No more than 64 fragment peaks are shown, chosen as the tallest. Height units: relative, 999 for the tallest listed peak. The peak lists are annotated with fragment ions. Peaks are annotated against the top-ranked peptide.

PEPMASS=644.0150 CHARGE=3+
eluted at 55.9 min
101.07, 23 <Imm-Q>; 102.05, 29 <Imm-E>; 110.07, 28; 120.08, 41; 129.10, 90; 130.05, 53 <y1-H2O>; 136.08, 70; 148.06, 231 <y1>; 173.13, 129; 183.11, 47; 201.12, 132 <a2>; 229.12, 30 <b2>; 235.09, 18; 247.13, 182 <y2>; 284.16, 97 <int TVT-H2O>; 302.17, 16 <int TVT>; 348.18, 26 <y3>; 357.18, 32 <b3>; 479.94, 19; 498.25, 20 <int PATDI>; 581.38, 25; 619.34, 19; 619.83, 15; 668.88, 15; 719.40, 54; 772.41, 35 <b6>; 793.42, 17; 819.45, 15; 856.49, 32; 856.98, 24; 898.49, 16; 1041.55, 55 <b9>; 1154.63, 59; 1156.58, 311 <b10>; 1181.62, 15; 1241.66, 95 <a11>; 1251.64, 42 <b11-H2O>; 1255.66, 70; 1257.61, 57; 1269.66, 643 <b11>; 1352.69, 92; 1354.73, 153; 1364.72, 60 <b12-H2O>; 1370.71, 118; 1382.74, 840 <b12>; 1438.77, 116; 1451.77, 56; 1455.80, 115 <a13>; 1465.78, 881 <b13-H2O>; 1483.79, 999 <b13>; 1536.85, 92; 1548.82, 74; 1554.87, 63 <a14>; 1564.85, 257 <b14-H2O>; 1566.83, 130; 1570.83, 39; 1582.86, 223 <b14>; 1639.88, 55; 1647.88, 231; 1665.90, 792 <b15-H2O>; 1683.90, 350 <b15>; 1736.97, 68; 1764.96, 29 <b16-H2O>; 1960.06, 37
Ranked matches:
  LDQKMRPATDILTVTVE - very high, 99%
Mods: none
Molecular formula: C83H144N22O28S
Mass error: -0.5 ppm
Matched intensity: 76%
Bond coverage: 11 of 16
Order taken from the database: L1-D2, K4-R6, P7-T9

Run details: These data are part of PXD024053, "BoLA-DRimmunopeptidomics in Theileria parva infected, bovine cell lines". The sample derives from Bos taurus. Proteolytic digestion was not part of the sample preparation.